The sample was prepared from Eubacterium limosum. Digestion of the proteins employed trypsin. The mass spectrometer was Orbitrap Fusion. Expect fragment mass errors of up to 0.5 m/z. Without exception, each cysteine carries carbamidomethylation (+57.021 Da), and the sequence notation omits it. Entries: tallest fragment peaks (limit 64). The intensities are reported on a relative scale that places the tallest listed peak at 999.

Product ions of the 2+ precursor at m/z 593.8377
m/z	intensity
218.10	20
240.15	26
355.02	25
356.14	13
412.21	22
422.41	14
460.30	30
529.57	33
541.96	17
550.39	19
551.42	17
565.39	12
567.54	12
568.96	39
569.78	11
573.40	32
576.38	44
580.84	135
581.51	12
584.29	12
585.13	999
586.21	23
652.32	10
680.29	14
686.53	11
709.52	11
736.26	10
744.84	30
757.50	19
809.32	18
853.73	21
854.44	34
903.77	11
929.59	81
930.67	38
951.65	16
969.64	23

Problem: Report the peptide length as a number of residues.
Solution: Its length is 11 residues.

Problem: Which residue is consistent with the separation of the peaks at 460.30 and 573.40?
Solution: Taking the difference yields 113.10, in agreement with leucine or isoleucine (L/I), residue mass 113.08.

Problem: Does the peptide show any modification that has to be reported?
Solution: No modification to report.

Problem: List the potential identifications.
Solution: EKGDALILEAK (0.99)

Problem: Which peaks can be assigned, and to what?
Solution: y4 at 460.30, y5 at 573.40, y9 at 929.59, y10^2 at 529.57, b9 at 969.64, y8-H2O at 854.44, b2-H2O at 240.15, b4-H2O at 412.21, p-H2O^2 at 585.13, y9+i at 930.67